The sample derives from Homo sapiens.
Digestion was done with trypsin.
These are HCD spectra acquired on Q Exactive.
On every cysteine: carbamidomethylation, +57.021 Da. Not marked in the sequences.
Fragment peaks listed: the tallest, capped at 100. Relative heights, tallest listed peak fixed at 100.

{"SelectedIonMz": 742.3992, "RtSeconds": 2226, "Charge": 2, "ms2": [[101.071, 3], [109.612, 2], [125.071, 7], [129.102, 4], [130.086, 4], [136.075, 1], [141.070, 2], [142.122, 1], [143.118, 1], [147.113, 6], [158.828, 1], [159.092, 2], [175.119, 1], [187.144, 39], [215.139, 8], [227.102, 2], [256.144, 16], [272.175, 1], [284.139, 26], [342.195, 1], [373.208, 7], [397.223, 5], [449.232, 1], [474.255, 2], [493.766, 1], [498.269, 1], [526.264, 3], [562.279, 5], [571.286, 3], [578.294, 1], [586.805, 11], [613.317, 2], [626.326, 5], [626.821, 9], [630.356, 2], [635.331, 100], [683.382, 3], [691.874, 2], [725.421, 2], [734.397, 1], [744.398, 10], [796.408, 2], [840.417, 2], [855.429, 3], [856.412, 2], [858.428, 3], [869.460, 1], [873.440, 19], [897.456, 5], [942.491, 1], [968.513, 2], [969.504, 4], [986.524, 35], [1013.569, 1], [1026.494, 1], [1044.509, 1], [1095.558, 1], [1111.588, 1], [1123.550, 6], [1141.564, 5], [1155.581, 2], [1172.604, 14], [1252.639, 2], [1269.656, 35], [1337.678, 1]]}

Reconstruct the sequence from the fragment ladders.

At charge 2+, a precursor m/z of 742.3992 gives a neutral mass of 1482.784 Da.

From the C-terminus, the y series, with water plus one proton (19.018) as its origin:
y1 147.113: +128.095 = K
y3 373.208: +226.095 = a gap that may be E + P (this step gives no order)
y4 474.255: +101.047 = T
y5 630.356: +156.101 = R
y6 744.398: +114.042 = N
y7 873.440: +129.042 = E
y8 986.524: +113.084 = L/I
y9 1172.604: +186.080 = W
y10 1269.656: +97.052 = P
Beyond the last y ion, up to the whole peptide (MH+): 214.14 = a gap that may be L/I + T (this step gives no order)

The b-ion series, read from the N-terminus, with a start of 1.007 (one proton):
b2 215.139: +214.132 = a gap that may be L/I + T (this step gives no order)
b4 498.269: +283.130 = a gap that may be P + W (this step gives no order)
b 1111.588: +613.319 = a stretch that the mass alone does not identify
b 1337.678: +226.090 = a gap that may be E + P (this step gives no order)
From the last b ion to the whole peptide (MH+, less water): 128.10 = K

Reading, N- to C-terminus: [214.132]PWLENRT[226.090]K (unresolved stretches are given as masses). L = Leu or Ile.

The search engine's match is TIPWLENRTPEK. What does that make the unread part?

214.132 Da is TI, whose residues add up to 214.132.
226.090 Da is PE, whose residues add up to 226.095.
Total: 1482.783 Da calculated, 1482.784 Da from the precursor.

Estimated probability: 0.99
Peak annotations:
m/z 147.113: y1
m/z 373.208: y3
m/z 474.255: y4
m/z 630.356: y5
m/z 744.398: y6
m/z 873.440: y7
m/z 986.524: y8
m/z 493.766: y8^2+
m/z 1172.604: y9
m/z 586.805: y9^2+
m/z 1269.656: y10
m/z 635.331: y10^2+
m/z 691.874: y11^2+
m/z 215.139: b2
m/z 498.269: b4
m/z 1111.588: b9
m/z 1337.678: b11
m/z 129.102: y1-H2O
m/z 130.086: y1-NH3
m/z 855.429: y7-H2O
m/z 856.412: y7-NH3
m/z 968.513: y8-H2O
m/z 969.504: y8-NH3
m/z 1155.581: y9-NH3
m/z 578.294: y9-NH3^2+
m/z 1252.639: y10-NH3
m/z 626.326: y10-H2O^2+
m/z 626.821: y10-NH3^2+
m/z 187.144: a2
m/z 227.102: internal PE
m/z 256.144: internal PW-CO
m/z 284.139: internal PW
m/z 397.223: internal IPW
m/z 526.264: internal PWLE
m/z 796.408: internal PWLENR
m/z 159.092: Imm-W